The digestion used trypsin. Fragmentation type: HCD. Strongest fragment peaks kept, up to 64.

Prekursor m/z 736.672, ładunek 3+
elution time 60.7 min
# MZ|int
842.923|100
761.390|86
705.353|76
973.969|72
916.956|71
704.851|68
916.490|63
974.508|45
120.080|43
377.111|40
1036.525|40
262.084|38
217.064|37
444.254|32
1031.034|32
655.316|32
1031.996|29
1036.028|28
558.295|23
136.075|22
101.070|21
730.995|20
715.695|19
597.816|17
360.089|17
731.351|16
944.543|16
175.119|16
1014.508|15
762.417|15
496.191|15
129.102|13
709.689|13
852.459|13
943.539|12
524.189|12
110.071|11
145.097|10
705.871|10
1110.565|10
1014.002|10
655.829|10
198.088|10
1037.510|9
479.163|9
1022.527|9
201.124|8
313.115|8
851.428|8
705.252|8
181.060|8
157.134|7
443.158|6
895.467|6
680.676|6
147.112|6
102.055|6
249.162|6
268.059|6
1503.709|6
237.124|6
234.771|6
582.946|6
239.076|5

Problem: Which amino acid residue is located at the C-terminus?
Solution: R (arginine).

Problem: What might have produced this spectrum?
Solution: M(ox)NDFYIVDRDAFFNPATR
Confidence: 99%

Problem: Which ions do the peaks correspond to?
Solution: 175.119 y1, 444.254 y4, 558.295 y5, 655.316 y11++, 704.851 y12++, 761.390 y13++, 842.923 y14++, 973.969 y16++, 262.084 b2, 377.111 b3, 198.088 b2-CH4SO, 313.115 b3-CH4SO, 360.089 b3-NH3, 730.995 precursor-NH3+++, 120.080 immonium F, 136.075 immonium Y, 705.353 y12++ isotope

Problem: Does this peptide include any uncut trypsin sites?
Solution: Uncut after R9; total 1.

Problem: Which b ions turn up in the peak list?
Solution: b2 and b3.

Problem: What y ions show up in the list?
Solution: y1, y4, y5, y11, y12, y13, y14 and y16.

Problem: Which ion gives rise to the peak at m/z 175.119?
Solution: At m/z 175.119: y1, corresponding to the last residue (R), charge 1+.